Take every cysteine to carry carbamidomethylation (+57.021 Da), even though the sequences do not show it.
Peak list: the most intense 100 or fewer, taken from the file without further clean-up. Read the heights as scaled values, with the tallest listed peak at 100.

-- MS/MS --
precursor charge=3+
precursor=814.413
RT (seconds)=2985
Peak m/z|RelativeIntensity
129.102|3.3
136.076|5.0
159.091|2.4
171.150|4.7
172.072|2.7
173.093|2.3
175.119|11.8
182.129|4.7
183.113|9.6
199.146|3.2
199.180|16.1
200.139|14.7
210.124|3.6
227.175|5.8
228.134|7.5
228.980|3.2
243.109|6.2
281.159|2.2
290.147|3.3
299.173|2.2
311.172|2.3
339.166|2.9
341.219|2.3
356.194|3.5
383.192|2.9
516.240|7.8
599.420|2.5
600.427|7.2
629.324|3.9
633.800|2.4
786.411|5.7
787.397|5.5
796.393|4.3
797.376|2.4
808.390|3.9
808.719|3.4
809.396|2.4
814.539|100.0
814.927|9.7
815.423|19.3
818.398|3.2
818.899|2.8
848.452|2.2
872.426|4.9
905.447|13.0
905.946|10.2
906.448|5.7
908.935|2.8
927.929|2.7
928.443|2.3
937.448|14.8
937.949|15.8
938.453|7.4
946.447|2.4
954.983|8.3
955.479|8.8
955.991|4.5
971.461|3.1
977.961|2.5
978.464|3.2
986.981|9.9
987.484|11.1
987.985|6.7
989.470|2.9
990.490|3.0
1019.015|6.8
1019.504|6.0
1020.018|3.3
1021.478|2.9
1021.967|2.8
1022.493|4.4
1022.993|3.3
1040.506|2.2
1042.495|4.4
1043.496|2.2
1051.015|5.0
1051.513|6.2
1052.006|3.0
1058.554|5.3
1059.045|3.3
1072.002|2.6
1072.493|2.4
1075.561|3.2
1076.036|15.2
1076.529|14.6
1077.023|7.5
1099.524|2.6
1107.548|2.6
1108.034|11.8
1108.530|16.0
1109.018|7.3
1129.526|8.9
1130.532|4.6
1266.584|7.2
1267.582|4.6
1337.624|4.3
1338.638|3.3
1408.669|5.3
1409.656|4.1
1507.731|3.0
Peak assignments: 175.12 y1, 290.15 y2, 516.24 y4, 629.32 y5, 872.43 y7, 908.94 y16++, 937.45 y17++, 986.98 y18++, 1022.49 y19++, 1051.02 y20++, 1108.03 y21++, 227.18 b2, 341.22 b3, 905.45 y17-CH4SO++, 928.44 y17-H2O++, 1019.02 y20-CH4SO++, 1042.50 y20-NH3++, 1076.04 y21-CH4SO++, 1099.52 y21-NH3++, 954.98 b19-NH3++, 199.18 a2, 243.11 internal NGA, 356.19 internal LNGA, 159.09 W immonium, 905.95 y17-CH4SO++ M+1, 906.45 y17-CH4SO++ M+2, 937.95 y17++ M+1, 938.45 y17++ M+2, 955.48 b19-NH3++ M+1, 987.48 y18++ M+1, 987.99 y18++ M+2, 1022.99 y19++ M+1, 1051.51 y20++ M+1, 1052.01 y20++ M+2, 1076.53 y21-CH4SO++ M+1, 1077.02 y21-CH4SO++ M+2, 1108.53 y21++ M+1
Best match: LLNGAVGGSRPVTAEM[+15.9949]GWLPEDR, probability 0.99
Mods: oxidation on M16
Elemental formula: C105H169N31O34S
Bond coverage: 11 of 22
Precursor neutral mass: 2440.217 Da
Stretches of unproven order: G8-M16, G17-W18, P20-E21
Further peaks fit a co-eluting peptide: QVATSTAM[+15.9949]GAVAAHSAYNYLNER, 3+, precursor 814.39. Ions: 228.13 b2, 299.17 b3, 808.39 y6, 971.46 y7, 1129.53 y9, 1266.58 y10, 1337.62 y11, 1408.67 y12, 1507.73 y13

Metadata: Recorded for this sample: organism: Metallosphaera javensis; material: whole cells; treatment: none (host monoculture). Protein digestion was performed with trypsin. Instrument: Orbitrap Exploris 480; fragmentation: HCD.